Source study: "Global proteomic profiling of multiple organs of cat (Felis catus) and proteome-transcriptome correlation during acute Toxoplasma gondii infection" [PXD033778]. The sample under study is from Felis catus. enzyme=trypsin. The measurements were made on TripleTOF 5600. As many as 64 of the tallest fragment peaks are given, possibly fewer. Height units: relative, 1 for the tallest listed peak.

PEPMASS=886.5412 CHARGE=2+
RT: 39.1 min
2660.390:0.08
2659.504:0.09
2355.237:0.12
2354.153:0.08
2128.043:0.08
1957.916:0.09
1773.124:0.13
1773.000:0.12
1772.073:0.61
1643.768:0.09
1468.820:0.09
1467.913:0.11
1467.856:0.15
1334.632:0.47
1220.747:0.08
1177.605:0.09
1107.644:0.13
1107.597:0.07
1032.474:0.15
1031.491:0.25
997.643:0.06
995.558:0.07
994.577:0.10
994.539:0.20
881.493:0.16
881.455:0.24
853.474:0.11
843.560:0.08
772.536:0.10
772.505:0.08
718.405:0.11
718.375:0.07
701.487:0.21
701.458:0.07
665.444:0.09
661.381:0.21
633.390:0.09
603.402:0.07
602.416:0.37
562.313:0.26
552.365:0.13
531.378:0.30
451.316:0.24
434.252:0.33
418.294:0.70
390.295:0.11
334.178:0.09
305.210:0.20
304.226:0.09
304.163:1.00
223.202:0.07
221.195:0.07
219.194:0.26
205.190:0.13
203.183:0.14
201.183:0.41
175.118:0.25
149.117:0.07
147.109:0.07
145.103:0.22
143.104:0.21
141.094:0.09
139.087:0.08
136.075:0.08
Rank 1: [iTRAQ8plex]-EQVGYLLLTK[iTRAQ8plex], firm, 99%
Modifications: an iTRAQ 8-plex tag on the N-terminus and an iTRAQ 8-plex tag on K10 | Precursor mass error: -1.5 ppm | Bonds covered: 9 of 9 | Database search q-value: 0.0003 | Order not shown by the fragments: none
Annotation:
2660.390:0.08 unknown
2659.504:0.09 unknown
2355.237:0.12 unknown
2354.153:0.08 unknown
2128.043:0.08 unknown
1957.916:0.09 unknown
1773.124:0.13 unknown
1773.000:0.12 unknown
1772.073:0.61 prec+
1643.768:0.09 unknown
1468.820:0.09 unknown
1467.913:0.11 unknown
1467.856:0.15 unknown
1334.632:0.47 unknown
1220.747:0.08 unknown
1177.605:0.09 unknown
1107.644:0.13 b7+
1107.597:0.07 unknown
1032.474:0.15 unknown
1031.491:0.25 unknown
997.643:0.06 unknown
995.558:0.07 unknown
994.577:0.10 unknown
994.539:0.20 b6+
881.493:0.16 unknown
881.455:0.24 b5+
853.474:0.11 a5+
843.560:0.08 unknown
772.536:0.10 unknown
772.505:0.08 unknown
718.405:0.11 b4+
718.375:0.07 unknown
701.487:0.21 unknown
701.458:0.07 unknown
665.444:0.09 y3+
661.381:0.21 b3+
633.390:0.09 a3+
603.402:0.07 unknown
602.416:0.37 unknown
562.313:0.26 b2+
552.365:0.13 y2+
531.378:0.30 unknown
451.316:0.24 y1+
434.252:0.33 b1+
418.294:0.70 unknown
390.295:0.11 unknown
334.178:0.09 unknown
305.210:0.20 cleaved tag
304.226:0.09 unknown
304.163:1.00 unknown
223.202:0.07 unknown
221.195:0.07 unknown
219.194:0.26 unknown
205.190:0.13 unknown
203.183:0.14 unknown
201.183:0.41 unknown
175.118:0.25 unknown
149.117:0.07 unknown
147.109:0.07 unknown
145.103:0.22 unknown
143.104:0.21 unknown
141.094:0.09 unknown
139.087:0.08 unknown
136.075:0.08 imm Y